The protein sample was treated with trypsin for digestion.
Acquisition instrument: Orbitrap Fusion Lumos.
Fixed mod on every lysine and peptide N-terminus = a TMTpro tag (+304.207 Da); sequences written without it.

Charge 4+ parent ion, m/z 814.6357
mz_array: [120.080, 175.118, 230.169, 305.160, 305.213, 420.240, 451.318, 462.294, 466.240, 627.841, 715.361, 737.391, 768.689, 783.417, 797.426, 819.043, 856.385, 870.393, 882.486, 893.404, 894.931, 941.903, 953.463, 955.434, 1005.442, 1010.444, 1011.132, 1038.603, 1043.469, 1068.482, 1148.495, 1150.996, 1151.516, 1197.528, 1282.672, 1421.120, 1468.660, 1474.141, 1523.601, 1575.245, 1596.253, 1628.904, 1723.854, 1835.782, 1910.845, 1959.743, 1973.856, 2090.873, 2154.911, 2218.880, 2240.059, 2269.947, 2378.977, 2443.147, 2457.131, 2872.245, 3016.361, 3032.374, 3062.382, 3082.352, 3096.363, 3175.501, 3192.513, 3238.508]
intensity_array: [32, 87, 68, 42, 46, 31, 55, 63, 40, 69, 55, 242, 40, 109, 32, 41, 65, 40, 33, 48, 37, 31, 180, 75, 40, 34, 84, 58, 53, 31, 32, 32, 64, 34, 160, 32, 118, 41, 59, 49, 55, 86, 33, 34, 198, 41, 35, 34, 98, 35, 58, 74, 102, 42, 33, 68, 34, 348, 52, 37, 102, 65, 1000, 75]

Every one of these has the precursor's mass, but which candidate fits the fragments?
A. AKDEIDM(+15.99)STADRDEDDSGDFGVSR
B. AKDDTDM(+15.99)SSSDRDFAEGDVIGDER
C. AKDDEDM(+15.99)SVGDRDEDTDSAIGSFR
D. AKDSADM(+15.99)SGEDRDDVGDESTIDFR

It is C, AKDDEDM(+15.99)SVGDRDEDTDSAIGSFR. Matches among the b and y ions: 2 for A, 4 for B, 13 for C and 2 for D.

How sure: high, 99%
Peak identities: immonium F 120.080; y1+ 175.118; y2-NH3+ 305.160; intact tag 305.213; b3++ 462.294; y4+ 466.240; b7++ 715.361; y7+ 737.391; y16++ 870.393; y9+ 953.463; b4+ 1038.603; y10+ 1068.482; y11+ 1197.528; b6+ 1282.672; y13+ 1468.660; b11-CH4SO+ 1723.854; y18+ 1973.856